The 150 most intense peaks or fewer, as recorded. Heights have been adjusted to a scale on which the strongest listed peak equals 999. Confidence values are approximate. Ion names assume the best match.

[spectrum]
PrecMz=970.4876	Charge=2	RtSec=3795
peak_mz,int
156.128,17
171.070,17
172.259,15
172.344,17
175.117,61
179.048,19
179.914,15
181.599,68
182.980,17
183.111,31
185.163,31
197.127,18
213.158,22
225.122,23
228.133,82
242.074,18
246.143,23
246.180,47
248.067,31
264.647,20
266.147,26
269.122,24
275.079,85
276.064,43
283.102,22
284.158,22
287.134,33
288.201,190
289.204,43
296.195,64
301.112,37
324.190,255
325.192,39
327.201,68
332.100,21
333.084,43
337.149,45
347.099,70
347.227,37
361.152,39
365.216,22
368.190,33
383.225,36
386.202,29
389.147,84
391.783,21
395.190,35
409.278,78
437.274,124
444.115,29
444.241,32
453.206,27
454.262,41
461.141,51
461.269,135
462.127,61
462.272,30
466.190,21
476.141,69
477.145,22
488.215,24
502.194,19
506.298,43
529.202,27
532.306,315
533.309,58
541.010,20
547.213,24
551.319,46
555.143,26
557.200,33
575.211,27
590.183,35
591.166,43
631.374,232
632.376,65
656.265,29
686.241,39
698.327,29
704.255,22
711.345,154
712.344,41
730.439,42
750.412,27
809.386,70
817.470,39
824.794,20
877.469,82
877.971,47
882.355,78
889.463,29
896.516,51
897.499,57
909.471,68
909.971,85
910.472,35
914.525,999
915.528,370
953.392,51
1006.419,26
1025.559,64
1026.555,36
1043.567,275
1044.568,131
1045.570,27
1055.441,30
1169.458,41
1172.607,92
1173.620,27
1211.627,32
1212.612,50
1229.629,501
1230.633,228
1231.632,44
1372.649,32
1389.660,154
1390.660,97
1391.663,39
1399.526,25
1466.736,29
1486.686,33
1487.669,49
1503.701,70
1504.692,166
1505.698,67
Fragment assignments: 185.163: int(IV-CO); 197.127: a2; 213.158: int(IV); 225.122: b2; 228.133: int(LN); 246.180: y2; 266.147: int(PSV-H2O); 269.122: int(ANT-H2O); 275.079: int(NC(+57.02)); 284.158: int(PSV); 287.134: int(ANT); 296.195: a3; 324.190: b3; 325.192: b3 M+1; 327.201: int(VLN); 332.100: int(NC(+57.02)G); 347.099: int(C(+57.02)GE); 347.227: y3; 383.225: int(PSVV); 386.202: int(VANT); 409.278: a4; 437.274: b4; 444.241: y4-NH3; 454.262: int(PSVVA); 461.141: int(NC(+57.02)GE); 461.269: y4; 462.272: y4 M+1; 476.141: int(C(+57.02)GEE); 477.145: int(C(+57.02)GEE) M+1; 532.306: y5; 533.309: y5 M+1; 551.319: b5; 631.374: y6; 632.376: y6 M+1; 711.345: b6; 712.344: b6 M+1; 730.439: y7; 817.470: y8; 896.516: y9-H2O; 897.499: y9-NH3; 914.525: y9; 915.528: y9 M+1; 1025.559: y10-H2O; 1026.555: y10-H2O M+1; 1043.567: y10; 1044.568: y10 M+1; 1045.570: y10 M+2; 1172.607: y11; 1173.620: y11 M+1; 1211.627: y12-H2O; 1212.612: y12-NH3; 1229.629: y12; 1230.633: y12 M+1; 1231.632: y12 M+2; 1389.660: y13; 1390.660: y13 M+1; 1391.663: y13 M+2; 1486.686: y14-NH3; 1503.701: y14
Hits:
1. (-17.03)-QIVLNC(+57.02)GEEPSVVANTVK (0.99)
Modified residues: cyclisation to pyroglutamate on the N-terminus and carbamidomethylation on C6
Calculated mass: 1938.9721 Da
Precursor error: -5.9 ppm
Bonds covered: 15 of 17
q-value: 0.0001
Neutral mass: 1938.961 Da
Stretches of unproven order: Q1-I2, V17-K18

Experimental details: The protease used was trypsin. The spectra come from Orbitrap Fusion Lumos, and fragmentation was by HCD.